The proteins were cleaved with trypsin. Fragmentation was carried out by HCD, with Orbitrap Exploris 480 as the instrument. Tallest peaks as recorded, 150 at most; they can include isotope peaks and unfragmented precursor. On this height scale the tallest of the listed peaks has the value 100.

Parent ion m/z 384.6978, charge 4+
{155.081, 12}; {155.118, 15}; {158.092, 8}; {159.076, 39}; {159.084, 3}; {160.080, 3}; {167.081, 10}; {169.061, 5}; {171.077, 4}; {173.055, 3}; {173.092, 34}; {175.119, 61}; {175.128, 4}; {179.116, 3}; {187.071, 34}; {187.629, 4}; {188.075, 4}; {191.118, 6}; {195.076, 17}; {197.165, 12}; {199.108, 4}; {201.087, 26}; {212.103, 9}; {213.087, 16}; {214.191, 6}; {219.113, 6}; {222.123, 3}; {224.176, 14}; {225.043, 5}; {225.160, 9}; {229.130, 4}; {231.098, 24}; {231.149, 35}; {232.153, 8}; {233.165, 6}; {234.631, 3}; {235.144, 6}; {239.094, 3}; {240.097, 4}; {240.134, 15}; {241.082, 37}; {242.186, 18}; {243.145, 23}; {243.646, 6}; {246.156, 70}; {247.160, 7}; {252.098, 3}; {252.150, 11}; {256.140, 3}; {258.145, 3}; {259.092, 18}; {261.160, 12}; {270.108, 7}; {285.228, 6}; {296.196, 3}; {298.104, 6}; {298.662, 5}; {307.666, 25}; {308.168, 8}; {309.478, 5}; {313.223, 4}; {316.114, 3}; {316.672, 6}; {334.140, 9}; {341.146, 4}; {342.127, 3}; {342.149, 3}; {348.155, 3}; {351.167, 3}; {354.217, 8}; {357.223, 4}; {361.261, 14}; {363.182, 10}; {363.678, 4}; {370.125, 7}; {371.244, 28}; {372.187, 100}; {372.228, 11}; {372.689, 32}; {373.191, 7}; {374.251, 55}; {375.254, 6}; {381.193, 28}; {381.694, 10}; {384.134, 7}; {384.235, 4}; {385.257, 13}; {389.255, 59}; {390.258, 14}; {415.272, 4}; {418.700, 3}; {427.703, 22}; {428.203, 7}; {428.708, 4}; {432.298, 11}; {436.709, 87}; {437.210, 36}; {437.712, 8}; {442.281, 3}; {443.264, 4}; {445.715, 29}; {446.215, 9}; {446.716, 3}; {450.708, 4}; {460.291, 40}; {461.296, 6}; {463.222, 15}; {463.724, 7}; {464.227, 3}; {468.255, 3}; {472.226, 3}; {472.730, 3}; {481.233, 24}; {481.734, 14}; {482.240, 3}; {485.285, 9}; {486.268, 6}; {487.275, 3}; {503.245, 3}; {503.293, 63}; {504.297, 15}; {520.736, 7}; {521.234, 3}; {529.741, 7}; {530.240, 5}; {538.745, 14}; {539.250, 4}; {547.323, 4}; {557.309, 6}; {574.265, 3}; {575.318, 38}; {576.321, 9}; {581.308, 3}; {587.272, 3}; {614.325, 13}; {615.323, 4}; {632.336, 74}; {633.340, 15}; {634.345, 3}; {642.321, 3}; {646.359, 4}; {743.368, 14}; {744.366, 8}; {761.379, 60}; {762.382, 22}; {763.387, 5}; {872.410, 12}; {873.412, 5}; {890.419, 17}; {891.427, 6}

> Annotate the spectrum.
158.09 (y1-NH3), 159.08 (int AD-CO), 160.08 (int AD-CO 13C), 173.09 (int AE-CO), 175.12 (y1), 179.12 (y3-NH3++), 187.07 (int AD), 187.63 (y3++), 188.08 (int AD 13C), 191.12 (int FA-CO), 201.09 (int AE), 214.19 (a2), 219.11 (int FA), 224.18 (b2-H2O), 225.16 (b2-NH3), 229.13 (y2-NH3), 231.10 (int EE-CO), 233.17 (int LF-CO), 240.13 (int EK-H2O), 241.08 (int EE-H2O), 242.19 (b2), 243.15 (y4-H2O++), 243.65 (y4-H2O++ 13C), 246.16 (y2), 247.16 (y2 13C), 252.15 (y4++), 258.15 (int EK), 259.09 (int EE), 261.16 (int LF), 298.10 (int DAE-H2O), 307.67 (y5-H2O++), 308.17 (y5-H2O++ 13C), 316.11 (int DAE), 316.67 (y5++), 334.14 (int FAD), 357.22 (y3-NH3), 361.26 (a3), 371.24 (b3-H2O), 372.19 (y6-H2O++), 372.23 (b3-NH3), 372.69 (y6-H2O++ 13C), 373.19 (y6-H2O++ 13C2), 374.25 (y3), 375.25 (y3 13C), 381.19 (y6++), 381.69 (y6++ 13C), 389.26 (b3), 390.26 (b3 13C), 432.30 (a4), 436.71 (y7-H2O++), 437.21 (y7-H2O++ 13C), 437.71 (y7-H2O++ 13C2), 442.28 (b4-H2O), 443.26 (b4-NH3), 445.72 (y7++), 446.22 (y7++ 13C), 446.72 (y7++ 13C2), 460.29 (b4), 461.30 (b4 13C), 472.23 (y8-H2O++), 472.73 (y8-H2O++ 13C), 481.23 (y8++), 481.73 (y8++ 13C), 482.24 (y8++ 13C2), 485.29 (y4-H2O), 486.27 (y4-NH3), 487.28 (y4-NH3 13C), 503.29 (y4), 504.30 (y4 13C), 529.74 (y9-H2O++), 530.24 (y9-H2O++ 13C), 538.75 (y9++), 539.25 (y9++ 13C), 547.32 (a5), 557.31 (b5-H2O), 574.27 (y10++), 575.32 (b5), 576.32 (b5 13C), 614.33 (y5-H2O), 615.32 (y5-H2O 13C), 632.34 (y5), 633.34 (y5 13C), 634.35 (y5 13C2), 646.36 (b6), 743.37 (y6-H2O), 744.37 (y6-H2O 13C), 761.38 (y6), 762.38 (y6 13C), 763.39 (y6 13C2), 872.41 (y7-H2O), 873.41 (y7-H2O 13C), 890.42 (y7), 891.43 (y7 13C)

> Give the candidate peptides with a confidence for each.
1. KLFADAEEEEKAR (99%)